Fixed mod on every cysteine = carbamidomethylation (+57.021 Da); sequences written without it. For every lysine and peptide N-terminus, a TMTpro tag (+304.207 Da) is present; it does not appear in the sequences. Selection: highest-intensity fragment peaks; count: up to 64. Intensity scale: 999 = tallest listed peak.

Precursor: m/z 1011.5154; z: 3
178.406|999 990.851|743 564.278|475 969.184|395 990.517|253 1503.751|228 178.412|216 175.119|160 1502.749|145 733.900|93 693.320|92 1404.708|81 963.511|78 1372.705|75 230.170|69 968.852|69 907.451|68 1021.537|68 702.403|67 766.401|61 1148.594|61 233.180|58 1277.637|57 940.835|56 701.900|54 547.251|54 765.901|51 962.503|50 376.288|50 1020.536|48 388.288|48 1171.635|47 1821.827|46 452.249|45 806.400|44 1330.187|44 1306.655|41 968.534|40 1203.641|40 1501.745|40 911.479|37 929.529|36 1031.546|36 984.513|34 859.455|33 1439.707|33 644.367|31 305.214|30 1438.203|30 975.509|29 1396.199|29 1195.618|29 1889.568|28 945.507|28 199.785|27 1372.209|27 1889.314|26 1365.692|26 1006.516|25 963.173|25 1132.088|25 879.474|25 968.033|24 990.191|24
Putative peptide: M(ox)QQENM(ox)KPQEQLTLEPYER (prob. 99%)
Modifications: oxidation on M1 and oxidation on M6 | Chemical formula: C117[13C]14H212N30[15N]4O43S2 | Precursor error: +0.1 ppm | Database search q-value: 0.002 | Protein match: rRNA 2'-O-methyltransferase fibrillarin (FBL, P22087) | Residues: 286-304 | Order not fixed by the main ion series: Q2-M6, P8-Q9, P16-E18
Marked peaks: 175.12 is y1; 305.21 is tag ion; 452.25 is b1; 547.25 is y4-NH3; 564.28 is y4; 644.37 is b3-CH4SO; 693.32 is y5; 765.90 is b7(2+); 766.40 is b7(2+) isotope; 806.40 is y6; 907.45 is y7; 968.03 is y13(2+); 968.53 is y13(2+) isotope; 1020.54 is y8; 1148.59 is y9; 1277.64 is y10; 1502.75 is y12; 1503.75 is y12 isotope

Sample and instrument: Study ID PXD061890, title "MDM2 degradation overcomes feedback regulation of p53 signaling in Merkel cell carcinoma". Organism of origin: Homo sapiens. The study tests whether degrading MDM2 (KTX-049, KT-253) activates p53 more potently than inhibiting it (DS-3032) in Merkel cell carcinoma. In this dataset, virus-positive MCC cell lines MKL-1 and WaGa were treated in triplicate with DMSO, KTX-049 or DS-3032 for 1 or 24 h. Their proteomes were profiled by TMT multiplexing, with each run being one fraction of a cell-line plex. Digestion enzyme: trypsin. Which instrument and fragmentation? Orbitrap Fusion Lumos and HCD.